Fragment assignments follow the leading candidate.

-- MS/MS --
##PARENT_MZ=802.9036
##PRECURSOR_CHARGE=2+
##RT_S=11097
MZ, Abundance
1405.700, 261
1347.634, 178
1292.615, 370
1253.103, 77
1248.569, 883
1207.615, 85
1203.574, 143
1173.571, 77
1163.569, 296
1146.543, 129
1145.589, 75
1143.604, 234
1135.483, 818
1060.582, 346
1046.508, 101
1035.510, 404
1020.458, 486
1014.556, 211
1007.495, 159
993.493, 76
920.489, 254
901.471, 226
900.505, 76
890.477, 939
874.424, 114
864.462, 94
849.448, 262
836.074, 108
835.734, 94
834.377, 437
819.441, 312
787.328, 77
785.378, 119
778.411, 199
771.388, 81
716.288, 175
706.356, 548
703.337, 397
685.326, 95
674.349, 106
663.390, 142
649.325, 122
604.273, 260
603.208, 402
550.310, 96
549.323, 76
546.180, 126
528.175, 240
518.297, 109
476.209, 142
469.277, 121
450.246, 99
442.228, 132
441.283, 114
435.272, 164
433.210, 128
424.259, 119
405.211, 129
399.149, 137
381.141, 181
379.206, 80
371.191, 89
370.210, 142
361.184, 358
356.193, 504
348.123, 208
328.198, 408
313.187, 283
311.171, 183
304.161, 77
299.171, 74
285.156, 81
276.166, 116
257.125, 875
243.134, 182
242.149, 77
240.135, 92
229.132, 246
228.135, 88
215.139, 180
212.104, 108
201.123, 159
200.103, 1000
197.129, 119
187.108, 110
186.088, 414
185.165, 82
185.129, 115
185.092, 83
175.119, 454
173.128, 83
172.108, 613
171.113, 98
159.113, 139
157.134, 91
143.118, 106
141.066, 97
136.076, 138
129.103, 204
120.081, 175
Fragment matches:
  200.10 b2
  172.11 a2
  175.12 y1
  1035.51 y9
  1292.62 y11
  1163.57 y10
  313.19 b3
  849.45 y7
  1405.70 y12
  920.49 y8
  778.41 y6
  120.08 imm(F)
  435.27 y3
  663.39 y5
  442.23 b4
  1146.54 y10-NH3
  371.19 internal LEQ
Putative peptide: [Carbamidomethyl]-AALEQDAADLDFLR - fair, 70%
Precursor neutral mass: 1603.793 Da

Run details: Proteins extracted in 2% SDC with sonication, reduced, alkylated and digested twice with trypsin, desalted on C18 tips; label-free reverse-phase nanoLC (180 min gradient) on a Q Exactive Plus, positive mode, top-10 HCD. Recorded for this sample: organism: Synechococcus; treatment: cyanophage infection. Proteolytic enzyme: trypsin. Peptide fragmentation: HCD.